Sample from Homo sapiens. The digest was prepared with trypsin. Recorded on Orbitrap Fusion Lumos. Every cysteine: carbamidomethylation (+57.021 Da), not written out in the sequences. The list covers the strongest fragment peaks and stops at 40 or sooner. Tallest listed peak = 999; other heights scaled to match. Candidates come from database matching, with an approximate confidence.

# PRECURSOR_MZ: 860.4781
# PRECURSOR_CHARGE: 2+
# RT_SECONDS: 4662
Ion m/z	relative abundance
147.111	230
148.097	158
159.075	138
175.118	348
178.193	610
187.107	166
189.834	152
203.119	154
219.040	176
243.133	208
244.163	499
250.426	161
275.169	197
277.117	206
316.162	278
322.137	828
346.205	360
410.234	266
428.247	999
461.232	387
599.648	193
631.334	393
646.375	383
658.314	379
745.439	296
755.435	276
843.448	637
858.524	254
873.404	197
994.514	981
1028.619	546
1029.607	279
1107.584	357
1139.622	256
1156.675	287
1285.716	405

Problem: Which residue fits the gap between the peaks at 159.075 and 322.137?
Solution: Difference 163.062, in line with tyrosine (Y) (residue mass 163.063).

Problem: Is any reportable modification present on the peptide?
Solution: None.

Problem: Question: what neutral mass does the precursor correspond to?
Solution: Applying (m/z − 1.00728) × 2 yields 1718.942 Da.

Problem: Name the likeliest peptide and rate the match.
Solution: TGYLEQGLLVKEELK
Conf.: 99%
Other contenders: none found

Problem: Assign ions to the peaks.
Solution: 147.111 y1, 159.075 b2, 322.137 b3, 646.375 y5, 745.439 y6, 858.524 y7, 1028.619 y9, 1156.675 y10, 1285.716 y11